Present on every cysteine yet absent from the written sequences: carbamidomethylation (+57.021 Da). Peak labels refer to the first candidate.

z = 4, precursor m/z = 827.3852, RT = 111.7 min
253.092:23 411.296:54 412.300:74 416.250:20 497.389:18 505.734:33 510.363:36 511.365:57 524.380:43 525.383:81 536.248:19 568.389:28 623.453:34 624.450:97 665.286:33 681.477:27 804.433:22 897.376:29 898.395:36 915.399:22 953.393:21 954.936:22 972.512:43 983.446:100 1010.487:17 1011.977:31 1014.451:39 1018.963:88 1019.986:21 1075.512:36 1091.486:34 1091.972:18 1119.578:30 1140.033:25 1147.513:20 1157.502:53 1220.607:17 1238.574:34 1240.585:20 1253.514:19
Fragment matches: 253.092 -> b2; 505.734 -> b9-H2O++; 665.286 -> b6; 897.376 -> b8-H2O; 898.395 -> y15++; 953.393 -> y8; 954.936 -> y16++; 983.446 -> y17++; 1018.963 -> y18++; 1075.512 -> y19++; 1140.033 -> y20++; 1157.502 -> b10; 1253.514 -> y10
Candidate peptides:
1. DHSPDLYSLELAGLDELGKHYGEDSDQFR	90%
PTMs: none
Elemental formula: C144H212N38O52
Precursor mass error: +0.1 ppm
Explained intensity: 35%
Measured neutral mass: 3305.512 Da
Order taken from the database: D1-H2, S3-L6, Y7-L9, D15-K19, H20-Y21, G22-R29

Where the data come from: In terms of species, the sample is from Cricetulus griseus. The sample: strain: CHO-K1 (monoclonal antibody producing); material: cells; medium: SFM-II; treatment: temperature shift to 31 °C. Enzyme: trypsin. Spectra were recorded on Orbitrap Eclipse using HCD fragmentation.